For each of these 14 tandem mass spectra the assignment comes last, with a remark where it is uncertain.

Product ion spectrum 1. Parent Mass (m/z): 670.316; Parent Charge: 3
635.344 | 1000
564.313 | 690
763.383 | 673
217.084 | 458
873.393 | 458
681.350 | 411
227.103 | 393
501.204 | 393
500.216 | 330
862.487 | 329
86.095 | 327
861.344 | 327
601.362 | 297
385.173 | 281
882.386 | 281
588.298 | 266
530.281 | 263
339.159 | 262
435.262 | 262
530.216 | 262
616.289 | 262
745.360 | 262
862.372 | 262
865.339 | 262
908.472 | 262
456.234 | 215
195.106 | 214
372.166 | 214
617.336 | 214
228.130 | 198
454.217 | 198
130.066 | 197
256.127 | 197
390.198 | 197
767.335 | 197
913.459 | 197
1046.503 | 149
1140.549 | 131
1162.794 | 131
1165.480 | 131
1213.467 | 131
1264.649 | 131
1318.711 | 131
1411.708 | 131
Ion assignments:
| m/z | ion |
|---|---|
| 564.313 | y4 |
| 635.344 | y5 +A |
| 862.487 | y7 +VQ |
| 1264.649 | y10 +WTD |
| 681.350 | y11(2+) +P |
| 501.204 | b4 |
| 617.336 | y5-H2O |
| 500.216 | internal PWTD |
| 86.095 | imm L/I |
Proposed sequence: [Gln->pyro-Glu]-QYPEFPWTDVQAEIFR (0.90)
Elemental formula: C96H129N21O27
Measured neutral mass: 2007.926 Da

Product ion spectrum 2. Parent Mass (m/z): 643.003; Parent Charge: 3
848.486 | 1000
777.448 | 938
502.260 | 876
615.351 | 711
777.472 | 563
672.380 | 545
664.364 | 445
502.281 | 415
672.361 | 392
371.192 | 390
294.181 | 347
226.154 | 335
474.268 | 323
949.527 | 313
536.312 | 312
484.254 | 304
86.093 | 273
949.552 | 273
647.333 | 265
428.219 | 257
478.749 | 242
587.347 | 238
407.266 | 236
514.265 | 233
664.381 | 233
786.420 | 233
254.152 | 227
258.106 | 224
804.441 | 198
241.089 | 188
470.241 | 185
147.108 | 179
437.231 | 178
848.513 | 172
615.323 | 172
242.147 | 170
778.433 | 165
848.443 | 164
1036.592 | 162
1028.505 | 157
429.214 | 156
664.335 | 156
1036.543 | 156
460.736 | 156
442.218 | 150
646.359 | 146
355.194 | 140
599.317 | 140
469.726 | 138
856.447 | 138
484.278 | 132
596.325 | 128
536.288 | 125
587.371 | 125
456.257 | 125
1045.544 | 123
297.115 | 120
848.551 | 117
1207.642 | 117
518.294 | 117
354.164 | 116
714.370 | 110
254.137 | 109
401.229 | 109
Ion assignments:
| m/z | ion |
|---|---|
| 474.268 | y4 |
| 536.288 | y9(2+) |
| 664.335 | y11(2+) +QQ |
| 242.147 | b2 +LQ |
| 856.447 | b8 |
| 599.317 | b11(2+) +QRG |
| 848.443 | b15(2+) |
| 456.257 | y4-H2O |
| 86.093 | imm L/I |
Proposed sequence: LQTSLGQQQRGQQELGR (0.55) or MPIGSKERPTFFEIFK (0.05)
Measured neutral mass: 1925.987 Da

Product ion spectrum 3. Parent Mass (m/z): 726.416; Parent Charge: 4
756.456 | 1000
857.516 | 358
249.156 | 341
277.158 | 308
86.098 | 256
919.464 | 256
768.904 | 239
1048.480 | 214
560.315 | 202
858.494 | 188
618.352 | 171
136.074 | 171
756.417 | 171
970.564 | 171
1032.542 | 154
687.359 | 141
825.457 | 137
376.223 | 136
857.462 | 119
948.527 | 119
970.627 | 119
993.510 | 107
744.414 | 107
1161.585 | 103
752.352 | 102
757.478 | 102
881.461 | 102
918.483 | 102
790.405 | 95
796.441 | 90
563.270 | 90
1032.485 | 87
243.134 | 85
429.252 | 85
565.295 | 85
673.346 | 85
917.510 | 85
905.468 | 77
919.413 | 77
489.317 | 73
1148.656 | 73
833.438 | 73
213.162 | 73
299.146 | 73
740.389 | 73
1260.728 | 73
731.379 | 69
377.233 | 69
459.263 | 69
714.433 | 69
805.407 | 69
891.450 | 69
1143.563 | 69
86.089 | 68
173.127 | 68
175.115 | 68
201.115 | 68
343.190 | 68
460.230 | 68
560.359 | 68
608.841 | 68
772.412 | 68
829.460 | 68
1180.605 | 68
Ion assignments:
| m/z | ion |
|---|---|
| 459.263 | y4 |
| 560.315 | y5 +T |
| 429.252 | y8(2+) +TPV |
| 970.564 | y9 +L |
| 277.158 | b2 +YL |
| 376.223 | b3 +V |
| 618.352 | b5 +LE |
| 1180.605 | b11 |
| 249.156 | a2 |
| 86.098 | imm L/I |
| 136.074 | imm Y |
Proposed sequence: YLVLEPDAHAAVQELLAVLTPVTNVAR (0.90)
Elemental formula: C132H216N34O39
Measured neutral mass: 2901.635 Da

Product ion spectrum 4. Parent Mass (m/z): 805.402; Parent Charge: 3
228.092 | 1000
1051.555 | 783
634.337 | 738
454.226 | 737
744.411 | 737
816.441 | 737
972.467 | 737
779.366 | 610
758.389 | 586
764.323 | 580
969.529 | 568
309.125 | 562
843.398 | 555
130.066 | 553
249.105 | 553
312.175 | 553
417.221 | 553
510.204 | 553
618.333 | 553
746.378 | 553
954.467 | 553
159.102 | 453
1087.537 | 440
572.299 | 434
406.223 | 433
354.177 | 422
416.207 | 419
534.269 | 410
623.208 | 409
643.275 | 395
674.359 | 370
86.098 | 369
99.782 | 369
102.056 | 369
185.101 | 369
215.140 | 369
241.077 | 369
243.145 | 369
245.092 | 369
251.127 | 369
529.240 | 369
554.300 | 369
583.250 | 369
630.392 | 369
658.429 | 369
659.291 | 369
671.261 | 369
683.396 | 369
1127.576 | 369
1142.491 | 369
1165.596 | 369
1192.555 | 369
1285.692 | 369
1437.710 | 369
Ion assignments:
| m/z | ion |
|---|---|
| 674.359 | y11(2+) |
| 972.467 | y16(2+) |
| 215.140 | b2 +TI |
| 618.333 | b5 +KQM[Oxidation] |
| 746.378 | b6 +Q |
| 417.221 | b7(2+) +S |
| 534.269 | b9(2+) +SF |
| 86.098 | imm L/I |
| 102.056 | imm E |
Proposed sequence: TIKQM[Oxidation]QSSFTSSEQELERLR (0.90)
Elemental formula: C100H168N30O37S
Measured neutral mass: 2413.184 Da

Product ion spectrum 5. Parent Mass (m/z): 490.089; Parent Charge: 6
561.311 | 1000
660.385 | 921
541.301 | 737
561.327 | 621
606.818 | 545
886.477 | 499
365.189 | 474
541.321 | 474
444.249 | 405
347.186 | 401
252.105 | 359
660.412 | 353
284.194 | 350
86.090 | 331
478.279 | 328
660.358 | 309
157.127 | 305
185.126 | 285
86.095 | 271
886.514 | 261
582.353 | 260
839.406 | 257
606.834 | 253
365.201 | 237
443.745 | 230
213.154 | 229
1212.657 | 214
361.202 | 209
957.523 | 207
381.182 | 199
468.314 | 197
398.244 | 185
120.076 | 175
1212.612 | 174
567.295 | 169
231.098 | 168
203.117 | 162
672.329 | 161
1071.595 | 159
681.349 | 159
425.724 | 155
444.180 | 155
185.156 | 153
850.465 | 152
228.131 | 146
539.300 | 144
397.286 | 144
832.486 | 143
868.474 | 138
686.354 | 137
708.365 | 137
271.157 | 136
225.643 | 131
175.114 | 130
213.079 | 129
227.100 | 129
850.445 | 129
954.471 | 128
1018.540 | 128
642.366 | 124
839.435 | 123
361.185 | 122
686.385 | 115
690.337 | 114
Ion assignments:
| m/z | ion |
|---|---|
| 444.249 | y4 |
| 541.301 | y5 +P |
| 271.157 | y5(2+) |
| 1018.540 | y9 |
| 1212.657 | y11 +PP |
| 606.818 | y11(2+) |
| 850.445 | y15(2+) |
| 567.295 | y15(3+) |
| 252.105 | b2 +HN |
| 365.189 | b3 +L |
| 478.279 | b4 +I |
| 708.365 | b6 +TE |
| 839.406 | b7 +M |
| 347.186 | b3-H2O |
| 561.311 | b5-H2O |
| 284.194 | internal VAL |
| 672.329 | internal PPADYK |
| 86.095 | imm L/I |
Proposed sequence: HNLITEMVALNPDFKPPADYKPPATR (0.90)
Elemental formula: C133H207N35O38S
Measured neutral mass: 2934.490 Da

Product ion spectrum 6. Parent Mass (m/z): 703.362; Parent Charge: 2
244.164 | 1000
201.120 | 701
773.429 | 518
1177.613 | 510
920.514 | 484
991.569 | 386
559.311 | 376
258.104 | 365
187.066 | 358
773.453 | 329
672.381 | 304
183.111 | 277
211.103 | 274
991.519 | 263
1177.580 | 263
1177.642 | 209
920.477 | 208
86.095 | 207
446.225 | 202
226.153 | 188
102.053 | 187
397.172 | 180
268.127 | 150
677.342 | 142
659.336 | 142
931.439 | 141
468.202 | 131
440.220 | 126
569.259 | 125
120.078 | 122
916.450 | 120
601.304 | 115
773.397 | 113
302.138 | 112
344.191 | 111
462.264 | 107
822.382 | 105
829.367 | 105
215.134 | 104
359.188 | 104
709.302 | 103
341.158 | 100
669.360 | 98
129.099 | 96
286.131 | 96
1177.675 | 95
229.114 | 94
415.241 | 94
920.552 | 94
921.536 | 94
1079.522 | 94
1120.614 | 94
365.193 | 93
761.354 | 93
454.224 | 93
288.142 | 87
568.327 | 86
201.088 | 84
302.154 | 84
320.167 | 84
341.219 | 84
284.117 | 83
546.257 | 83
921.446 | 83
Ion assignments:
| m/z | ion |
|---|---|
| 244.164 | y2 +PK |
| 359.188 | y3 +D |
| 446.225 | y4 +S |
| 559.311 | y5 +L |
| 672.381 | y6 +I |
| 773.429 | y7 +T |
| 920.514 | y8 +F |
| 1177.613 | y11 +GEA |
| 229.114 | b2 +EV |
| 226.153 | y2-H2O |
| 268.127 | b3-H2O |
| 397.172 | b4-H2O |
| 468.202 | b5-H2O |
| 201.120 | a2 |
| 201.088 | internal EA |
| 86.095 | imm L/I |
| 120.078 | imm F |
Proposed sequence: EVGEAFTILSDPK (0.99)
Elemental formula: C63H100N14O22
Measured neutral mass: 1404.709 Da

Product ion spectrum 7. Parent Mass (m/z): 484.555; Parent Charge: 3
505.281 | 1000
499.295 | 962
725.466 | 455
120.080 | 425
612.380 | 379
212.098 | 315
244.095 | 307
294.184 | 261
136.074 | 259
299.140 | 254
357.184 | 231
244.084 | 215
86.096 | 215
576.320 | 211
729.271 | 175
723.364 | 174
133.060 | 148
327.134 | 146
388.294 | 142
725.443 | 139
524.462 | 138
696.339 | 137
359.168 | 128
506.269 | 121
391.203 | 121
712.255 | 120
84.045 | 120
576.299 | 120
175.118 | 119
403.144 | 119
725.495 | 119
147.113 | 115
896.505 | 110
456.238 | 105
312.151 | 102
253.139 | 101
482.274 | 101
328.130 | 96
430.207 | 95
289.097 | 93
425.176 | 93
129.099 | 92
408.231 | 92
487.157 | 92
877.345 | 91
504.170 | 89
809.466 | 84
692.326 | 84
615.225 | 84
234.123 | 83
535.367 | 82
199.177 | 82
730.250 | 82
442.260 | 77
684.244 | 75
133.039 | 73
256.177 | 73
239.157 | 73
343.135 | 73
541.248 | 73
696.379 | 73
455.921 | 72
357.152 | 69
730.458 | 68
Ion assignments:
| m/z | ion |
|---|---|
| 147.113 | y1 +K |
| 294.184 | y2 +F |
| 408.231 | y3 +N |
| 505.281 | y4 +P |
| 253.139 | y4(2+) |
| 576.320 | y5 +A |
| 327.134 | b2 +YY |
| 487.157 | b3 +C[Carbamidomethyl] |
| 615.225 | b4 +Q |
| 729.271 | b5 +N |
| 391.203 | y3-NH3 |
| 299.140 | a2 |
| 403.144 | internal C[Carbamidomethyl]QN |
| 430.207 | internal NFAP |
| 84.045 | imm Q-NH3 |
| 120.080 | imm F |
| 136.074 | imm Y |
Proposed sequence: YYC[Carbamidomethyl]QNFAPNFK (0.90)
Elemental formula: C68H90N16O18S
Measured neutral mass: 1450.643 Da

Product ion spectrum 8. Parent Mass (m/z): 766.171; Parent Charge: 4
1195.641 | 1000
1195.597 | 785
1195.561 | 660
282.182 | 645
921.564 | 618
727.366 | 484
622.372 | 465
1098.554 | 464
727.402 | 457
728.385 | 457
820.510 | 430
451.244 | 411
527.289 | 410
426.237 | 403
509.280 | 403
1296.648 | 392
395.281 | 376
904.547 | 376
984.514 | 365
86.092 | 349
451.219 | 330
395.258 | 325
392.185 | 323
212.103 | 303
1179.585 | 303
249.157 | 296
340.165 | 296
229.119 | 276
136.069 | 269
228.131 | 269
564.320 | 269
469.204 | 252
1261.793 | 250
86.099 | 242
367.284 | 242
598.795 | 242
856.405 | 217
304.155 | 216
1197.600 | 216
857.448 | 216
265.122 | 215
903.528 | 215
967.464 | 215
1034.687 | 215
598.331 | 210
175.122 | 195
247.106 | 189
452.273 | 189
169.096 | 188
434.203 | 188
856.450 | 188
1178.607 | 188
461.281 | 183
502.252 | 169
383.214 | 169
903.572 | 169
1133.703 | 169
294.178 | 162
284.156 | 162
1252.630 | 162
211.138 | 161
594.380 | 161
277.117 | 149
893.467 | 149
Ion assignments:
| m/z | ion |
|---|---|
| 175.122 | y1 +R |
| 564.320 | y4 +LFE |
| 727.366 | y5 +Y |
| 856.405 | y6 +E |
| 1195.561 | y9 +PNQ |
| 1178.607 | y19(2+) |
| 169.096 | b2 +AP |
| 282.182 | b3 +L |
| 395.258 | b4 +I |
| 1133.703 | b11 |
| 434.203 | y3-NH3 |
| 967.464 | y7-NH3 |
| 903.528 | b9-H2O |
| 426.237 | internal PTLN |
| 469.204 | internal PNQE |
| 86.099 | imm L/I |
Proposed sequence: APLIPTLNTIVQYLDLTPNQEYLFER (0.90)
Elemental formula: C142H221N33O42
Measured neutral mass: 3060.655 Da

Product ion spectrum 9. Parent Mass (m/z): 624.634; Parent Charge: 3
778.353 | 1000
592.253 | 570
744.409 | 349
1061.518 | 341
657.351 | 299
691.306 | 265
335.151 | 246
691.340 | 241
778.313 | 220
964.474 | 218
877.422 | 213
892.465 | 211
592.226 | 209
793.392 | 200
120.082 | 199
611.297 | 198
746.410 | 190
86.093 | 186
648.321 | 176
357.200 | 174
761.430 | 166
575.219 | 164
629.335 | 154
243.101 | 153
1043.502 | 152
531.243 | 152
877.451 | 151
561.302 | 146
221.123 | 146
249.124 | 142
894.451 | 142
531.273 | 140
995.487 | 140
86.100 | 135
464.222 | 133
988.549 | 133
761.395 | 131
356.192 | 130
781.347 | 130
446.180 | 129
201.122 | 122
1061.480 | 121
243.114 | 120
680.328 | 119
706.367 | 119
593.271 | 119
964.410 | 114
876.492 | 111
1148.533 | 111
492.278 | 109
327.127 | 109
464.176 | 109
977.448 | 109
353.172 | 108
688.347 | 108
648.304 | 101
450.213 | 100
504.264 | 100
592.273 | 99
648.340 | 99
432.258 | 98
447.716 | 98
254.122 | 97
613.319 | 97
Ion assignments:
| m/z | ion |
|---|---|
| 335.151 | y2 +C[Carbamidomethyl]R |
| 592.253 | y4 +QE |
| 778.353 | y6 +SV |
| 877.422 | y7 +V |
| 1148.533 | y10 +SPS |
| 249.124 | b2 +FT |
| 995.487 | b10 |
| 446.180 | y3-H2O |
| 1043.502 | y9-H2O |
| 593.271 | b6-H2O |
| 793.392 | b8-H2O |
| 120.082 | imm F |
Proposed sequence: FTSGAFLSPSVSVQEC[Carbamidomethyl]R (0.99)
Elemental formula: C81H126N22O27S
Measured neutral mass: 1870.880 Da

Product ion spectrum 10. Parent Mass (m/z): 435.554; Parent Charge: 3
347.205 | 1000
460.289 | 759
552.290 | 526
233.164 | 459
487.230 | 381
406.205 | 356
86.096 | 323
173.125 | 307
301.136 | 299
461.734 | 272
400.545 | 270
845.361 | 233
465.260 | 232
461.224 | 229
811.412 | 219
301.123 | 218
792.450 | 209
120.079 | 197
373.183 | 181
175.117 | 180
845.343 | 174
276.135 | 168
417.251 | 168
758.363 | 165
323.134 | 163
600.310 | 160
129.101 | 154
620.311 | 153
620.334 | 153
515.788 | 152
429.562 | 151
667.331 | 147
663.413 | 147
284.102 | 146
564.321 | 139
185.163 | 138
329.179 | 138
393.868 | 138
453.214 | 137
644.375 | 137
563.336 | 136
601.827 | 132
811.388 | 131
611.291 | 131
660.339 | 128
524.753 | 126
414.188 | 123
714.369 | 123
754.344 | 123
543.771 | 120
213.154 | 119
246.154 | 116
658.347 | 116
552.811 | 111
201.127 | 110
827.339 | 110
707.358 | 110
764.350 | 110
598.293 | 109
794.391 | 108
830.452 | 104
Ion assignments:
| m/z | ion |
|---|---|
| 175.117 | y1 +R |
| 246.154 | y2 +A |
| 347.205 | y3 +T |
| 460.289 | y4 +L |
| 620.311 | y5 +C[Carbamidomethyl] |
| 707.358 | y6 +S |
| 794.391 | y7 +S |
| 598.293 | b5 |
| 845.361 | b7 +SC[Carbamidomethyl] |
| 667.331 | b6-H2O |
| 827.339 | b7-H2O |
| 86.096 | imm L/I |
Proposed sequence: YHPLSSC[Carbamidomethyl]LTAR (0.99)
Elemental formula: C56H89N17O17S
Measured neutral mass: 1303.640 Da

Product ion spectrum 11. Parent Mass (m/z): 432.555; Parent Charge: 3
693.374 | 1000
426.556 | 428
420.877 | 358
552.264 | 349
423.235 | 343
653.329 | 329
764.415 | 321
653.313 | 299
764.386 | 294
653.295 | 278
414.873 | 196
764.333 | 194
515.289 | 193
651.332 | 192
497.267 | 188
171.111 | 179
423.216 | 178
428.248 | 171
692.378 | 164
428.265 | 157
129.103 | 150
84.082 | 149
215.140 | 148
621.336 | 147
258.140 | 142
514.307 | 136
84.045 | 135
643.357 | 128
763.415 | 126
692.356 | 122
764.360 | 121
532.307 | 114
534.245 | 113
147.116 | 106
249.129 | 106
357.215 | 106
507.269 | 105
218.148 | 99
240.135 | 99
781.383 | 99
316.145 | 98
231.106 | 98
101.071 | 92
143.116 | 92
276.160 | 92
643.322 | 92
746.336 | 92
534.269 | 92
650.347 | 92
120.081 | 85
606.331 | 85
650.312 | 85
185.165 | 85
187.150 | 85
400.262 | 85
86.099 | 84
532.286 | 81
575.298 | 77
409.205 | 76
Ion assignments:
| m/z | ion |
|---|---|
| 276.160 | y2 +EK |
| 423.216 | y3 +F |
| 552.264 | y4 +E |
| 653.313 | y5 +T |
| 781.383 | y6 +Q |
| 357.215 | b3 +KID |
| 428.248 | b4 +A |
| 515.289 | b5 +S |
| 258.140 | b5(2+) |
| 129.103 | y1-H2O |
| 764.333 | y6-NH3 |
| 497.267 | b5-H2O |
| 426.556 | parent-H2O(3+) |
| 84.045 | imm E-H2O |
| 84.082 | imm K-NH3 |
| 86.099 | imm L/I |
| 101.071 | imm Q |
| 120.081 | imm F |
Proposed sequence: KIDASQTEFEK (0.99)
Elemental formula: C56H90N14O21
Measured neutral mass: 1294.643 Da

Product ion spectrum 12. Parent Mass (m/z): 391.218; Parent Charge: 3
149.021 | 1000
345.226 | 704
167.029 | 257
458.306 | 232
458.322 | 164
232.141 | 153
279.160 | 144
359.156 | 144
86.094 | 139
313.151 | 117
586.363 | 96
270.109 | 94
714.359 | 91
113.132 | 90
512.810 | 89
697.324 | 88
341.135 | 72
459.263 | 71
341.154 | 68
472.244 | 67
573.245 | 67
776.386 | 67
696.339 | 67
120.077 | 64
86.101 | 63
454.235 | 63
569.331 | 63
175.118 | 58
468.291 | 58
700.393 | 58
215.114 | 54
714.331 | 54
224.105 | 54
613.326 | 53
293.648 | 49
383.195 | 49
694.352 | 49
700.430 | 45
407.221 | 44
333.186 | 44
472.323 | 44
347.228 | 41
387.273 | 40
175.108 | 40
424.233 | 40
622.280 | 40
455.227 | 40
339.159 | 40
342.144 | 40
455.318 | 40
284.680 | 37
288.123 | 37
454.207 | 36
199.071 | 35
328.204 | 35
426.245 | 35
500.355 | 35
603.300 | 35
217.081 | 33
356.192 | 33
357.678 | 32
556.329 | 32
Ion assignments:
| m/z | ion |
|---|---|
| 175.118 | y1 +R |
| 232.141 | y2 +G |
| 345.226 | y3 +L |
| 458.306 | y4 +I |
| 586.363 | y5 +Q |
| 217.081 | b2 +ES |
| 288.123 | b3 +A |
| 359.156 | b4 +A |
| 472.244 | b5 +I |
| 714.331 | b7 +NQ |
| 215.114 | y2-NH3 |
| 328.204 | y3-NH3 |
| 569.331 | y5-NH3 |
| 199.071 | b2-H2O |
| 270.109 | b3-H2O |
| 454.235 | b5-H2O |
| 696.339 | b7-H2O |
| 697.324 | b7-NH3 |
| 356.192 | internal INQ |
| 86.094 | imm L/I |
Proposed sequence: ESAAINQILGR (0.99)
Elemental formula: C49H86N16O17
Measured neutral mass: 1170.632 Da

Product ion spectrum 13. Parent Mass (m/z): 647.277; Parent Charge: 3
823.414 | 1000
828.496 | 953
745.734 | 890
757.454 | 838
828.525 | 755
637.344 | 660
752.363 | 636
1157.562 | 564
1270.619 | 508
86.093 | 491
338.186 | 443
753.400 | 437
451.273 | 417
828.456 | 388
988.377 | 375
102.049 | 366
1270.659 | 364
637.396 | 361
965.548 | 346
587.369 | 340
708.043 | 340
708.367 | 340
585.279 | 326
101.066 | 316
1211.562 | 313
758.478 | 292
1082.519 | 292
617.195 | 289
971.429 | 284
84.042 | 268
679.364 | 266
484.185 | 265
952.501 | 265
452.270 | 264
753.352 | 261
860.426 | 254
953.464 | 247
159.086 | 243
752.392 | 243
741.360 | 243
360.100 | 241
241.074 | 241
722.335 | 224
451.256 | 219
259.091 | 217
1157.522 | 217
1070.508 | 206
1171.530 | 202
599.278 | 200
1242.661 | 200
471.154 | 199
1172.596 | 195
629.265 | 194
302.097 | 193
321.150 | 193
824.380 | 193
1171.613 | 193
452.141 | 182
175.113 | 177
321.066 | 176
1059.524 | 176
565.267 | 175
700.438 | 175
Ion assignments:
| m/z | ion |
|---|---|
| 338.186 | y2 +YR |
| 451.273 | y3 +I |
| 637.344 | y4 +W |
| 752.363 | y5 +D |
| 823.414 | y6 +A |
| 617.195 | b6 |
| 988.377 | b9 +LEE |
| 321.150 | y2-NH3 |
Proposed sequence: GAEDDELEEEADWIYR (0.90)
Elemental formula: C83H118N20O34
Measured neutral mass: 1938.809 Da

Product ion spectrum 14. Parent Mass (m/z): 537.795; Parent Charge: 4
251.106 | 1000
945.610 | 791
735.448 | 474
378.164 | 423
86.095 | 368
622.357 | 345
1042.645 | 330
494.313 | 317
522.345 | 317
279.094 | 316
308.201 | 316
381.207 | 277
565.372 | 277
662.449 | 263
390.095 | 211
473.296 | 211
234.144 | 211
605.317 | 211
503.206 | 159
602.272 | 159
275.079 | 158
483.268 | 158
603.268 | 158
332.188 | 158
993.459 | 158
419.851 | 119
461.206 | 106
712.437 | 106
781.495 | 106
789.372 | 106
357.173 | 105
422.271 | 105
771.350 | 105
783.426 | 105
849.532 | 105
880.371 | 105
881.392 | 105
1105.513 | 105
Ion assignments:
| m/z | ion |
|---|---|
| 234.144 | y2 +SK |
| 381.207 | y3 +F |
| 622.357 | y5 +QL |
| 735.448 | y6 +L |
| 473.296 | y8(2+) +PL |
| 1042.645 | y9 +P |
| 279.094 | b2 +DY |
| 378.164 | b3 +V |
| 251.106 | a2 |
| 275.079 | internal C[Carbamidomethyl]N |
| 565.372 | internal PLLQL |
| 712.437 | internal PLLQLF |
| 86.095 | imm L/I |
Proposed sequence: DYVLDC[Carbamidomethyl]NILPPLLQLFSK (0.90)
Elemental formula: C100H158N22O28S
Measured neutral mass: 2147.151 Da

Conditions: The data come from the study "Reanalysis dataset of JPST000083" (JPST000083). organism=Homo sapiens. The protein sample was treated with trypsin for digestion. The instrument was TripleTOF 5600.